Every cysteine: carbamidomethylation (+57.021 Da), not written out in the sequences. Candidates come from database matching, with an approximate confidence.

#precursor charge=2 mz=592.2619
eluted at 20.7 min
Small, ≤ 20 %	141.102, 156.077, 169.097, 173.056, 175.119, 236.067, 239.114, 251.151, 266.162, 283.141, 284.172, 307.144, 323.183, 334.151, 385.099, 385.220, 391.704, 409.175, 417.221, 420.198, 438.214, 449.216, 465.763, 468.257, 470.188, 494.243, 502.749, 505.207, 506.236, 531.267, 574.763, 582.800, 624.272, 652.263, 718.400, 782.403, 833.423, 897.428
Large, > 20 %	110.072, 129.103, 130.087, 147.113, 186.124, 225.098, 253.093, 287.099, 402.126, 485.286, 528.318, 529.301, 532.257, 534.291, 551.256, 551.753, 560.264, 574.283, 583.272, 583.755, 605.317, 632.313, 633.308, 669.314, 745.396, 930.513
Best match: DGNDLHM[Oxidation]THK
Chance of being right: 99%
Formula: C47H74N16O18S | Calculated monoisotopic mass: 1182.5088 Da | Explained intensity: 40% | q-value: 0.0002 | Protein match: DnaJ homolog subfamily A member 2 (DNAJA2, Q5ZIZ7) | Residues the ladder does not order: D1-G2
Fragment assignments: immonium H at 110.07 | y(1)-H2O at 129.10 | y(1)-NH3 at 130.09 | y(1) at 147.11 | b(2) at 173.06 | y(2)-H2O at 266.16 | y(2) at 284.17 | b(3) at 287.10 | b(4)-NH3 at 385.10 | y(3) at 385.22 | y(6)++ at 391.70 | b(4) at 402.13 | y(7)-CH4SO++ at 417.22 | y(7)++ at 449.22 | y(4)-CH4SO at 468.26 | y(8)++ at 506.24 | y(4) at 532.26 | precursor-CH4SO++ at 560.26 | precursor-NH3++ at 583.76 | y(5)-CH4SO at 605.32 | a(6) at 624.27 | b(6) at 652.26 | y(5) at 669.31 | y(6)-CH4SO at 718.40 | y(6) at 782.40 | y(7)-CH4SO at 833.42 | y(7) at 897.43

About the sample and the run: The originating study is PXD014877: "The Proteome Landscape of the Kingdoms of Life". Proteins were cut into peptides with trypsin. Note that the data were acquired on Q Exactive with HCD fragmentation.